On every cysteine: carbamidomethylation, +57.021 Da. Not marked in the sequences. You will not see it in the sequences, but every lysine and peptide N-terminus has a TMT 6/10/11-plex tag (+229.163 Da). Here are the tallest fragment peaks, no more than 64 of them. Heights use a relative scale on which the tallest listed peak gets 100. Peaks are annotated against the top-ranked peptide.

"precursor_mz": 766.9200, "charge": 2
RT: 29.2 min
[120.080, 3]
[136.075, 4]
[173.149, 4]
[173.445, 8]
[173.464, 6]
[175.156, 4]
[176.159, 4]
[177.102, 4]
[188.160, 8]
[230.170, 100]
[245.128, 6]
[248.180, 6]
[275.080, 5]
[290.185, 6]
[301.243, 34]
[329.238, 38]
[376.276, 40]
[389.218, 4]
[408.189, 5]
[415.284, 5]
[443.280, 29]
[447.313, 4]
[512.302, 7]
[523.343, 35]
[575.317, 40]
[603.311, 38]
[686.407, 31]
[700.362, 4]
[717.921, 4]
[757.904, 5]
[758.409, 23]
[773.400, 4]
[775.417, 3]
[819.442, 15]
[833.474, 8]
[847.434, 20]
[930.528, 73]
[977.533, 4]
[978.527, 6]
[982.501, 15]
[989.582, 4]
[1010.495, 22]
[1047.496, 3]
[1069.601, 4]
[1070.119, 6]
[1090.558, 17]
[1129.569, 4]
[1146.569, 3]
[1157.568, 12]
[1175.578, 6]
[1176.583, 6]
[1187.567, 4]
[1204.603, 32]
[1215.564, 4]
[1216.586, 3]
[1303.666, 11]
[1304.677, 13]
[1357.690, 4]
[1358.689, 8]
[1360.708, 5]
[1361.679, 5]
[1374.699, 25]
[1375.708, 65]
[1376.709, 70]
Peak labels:
mz,ion
376.28,y1 +K
523.34,y2 +F
686.41,y3 +Y
833.47,y4 +F
930.53,y5 +P
1090.56,y6 +C
1204.60,y7 +N
329.24,b1 +V
443.28,b2 +N
603.31,b3 +C
700.36,b4 +P
847.43,b5 +F
1010.50,b6 +Y
1157.57,b7 +F
1187.57,y7-NH3
301.24,a1
415.28,a2
575.32,a3
819.44,a5
982.50,a6
1129.57,a7
758.41,precursor-NH3^2+
245.13,internal PF
275.08,internal NC
408.19,internal PFY
120.08,immonium F
136.08,immonium Y
230.17,cleaved tag
Hits:
- VNCPFYFK 0.99
Mods: only the fixed ones
Elemental formula: C68[13C]8H111N13[15N]2O16S
Calculated mass: 1531.8263 Da
Bonds covered: 7 of 7
Neutral mass: 1531.825 Da

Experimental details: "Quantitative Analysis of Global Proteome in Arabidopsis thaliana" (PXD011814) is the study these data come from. Species: Arabidopsis thaliana. Quantitative proteomics of Arabidopsis thaliana seedlings comparing the gr1 mutant with wild type. Samples were TMT 6-plex labelled, pooled and fractionated by high pH reverse-phase HPLC, so each run is one fraction of the mixed sample. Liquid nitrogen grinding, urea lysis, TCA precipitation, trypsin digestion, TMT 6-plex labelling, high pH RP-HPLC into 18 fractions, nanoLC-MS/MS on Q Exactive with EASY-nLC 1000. Sample details: material: seedling. Proteins were digested with trypsin. The measurements used Q Exactive as the mass spectrometer and HCD for fragmentation.